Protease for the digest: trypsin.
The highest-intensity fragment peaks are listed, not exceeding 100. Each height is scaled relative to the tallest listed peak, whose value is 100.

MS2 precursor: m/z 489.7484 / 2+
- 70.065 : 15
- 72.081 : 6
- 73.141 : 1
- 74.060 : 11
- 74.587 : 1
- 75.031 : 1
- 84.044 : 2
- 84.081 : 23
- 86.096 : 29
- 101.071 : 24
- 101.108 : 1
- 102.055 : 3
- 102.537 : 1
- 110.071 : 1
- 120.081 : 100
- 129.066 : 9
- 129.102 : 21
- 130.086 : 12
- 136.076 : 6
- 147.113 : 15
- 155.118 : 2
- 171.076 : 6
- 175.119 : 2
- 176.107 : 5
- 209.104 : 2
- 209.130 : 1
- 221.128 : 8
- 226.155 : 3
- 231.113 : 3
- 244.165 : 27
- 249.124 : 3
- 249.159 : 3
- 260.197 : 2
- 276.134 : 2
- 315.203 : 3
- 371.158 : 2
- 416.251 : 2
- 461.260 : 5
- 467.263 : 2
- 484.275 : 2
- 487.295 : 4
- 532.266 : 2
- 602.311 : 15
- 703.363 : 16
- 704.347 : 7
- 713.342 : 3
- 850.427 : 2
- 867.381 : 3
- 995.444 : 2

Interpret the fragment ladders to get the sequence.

The precursor m/z of 489.7484 at charge 2+ translates to a neutral mass of 977.482 Da.

y ions: C-terminus first, starting mass water plus a proton (19.018):
y1 147.113: +128.095 = K
y2 244.165: +97.052 = P
y3 315.203: +71.038 = A
y4 416.251: +101.048 = T
y 602.311: +186.060 = a gap (could be W, or A + D, or E + G, in either order)
y 703.363: +101.052 = T
y 850.427: +147.064 = F
Intact peptide (MH+) less the final y ion: 128.06 = a gap (could be Q, or A + G, in either order)

b series from the N-terminal end, starting value H+ (1.007):
b 129.066: +128.059 = a gap (could be Q, or A + G, in either order)
b 276.134: +147.068 = F

Sequence with mass gaps: [gap 128.059]FT[gap 186.060]TAPK.

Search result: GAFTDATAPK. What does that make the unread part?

GA accounts for the 128.059 gap (calc. 128.059).
DA accounts for the 186.060 gap (calc. 186.064).
The peptide's calculated mass is 977.482 Da.

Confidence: 99%
Marked peaks:
- 147.113: y1 +K
- 244.165: y2 +P
- 315.203: y3 +A
- 416.251: y4 +T
- 602.311: y6 +DA
- 703.363: y7 +T
- 850.427: y8 +F
- 129.066: b2 +GA
- 276.134: b3 +F
- 129.102: y1-H2O
- 130.086: y1-NH3
- 226.155: y2-H2O
- 101.071: a2
- 221.128: int FT-CO
- 231.113: int FT-H2O
- 249.124: int FT
- 70.065: immonium P
- 74.060: immonium T
- 84.081: immonium K-NH3
- 101.108: immonium K
- 120.081: immonium F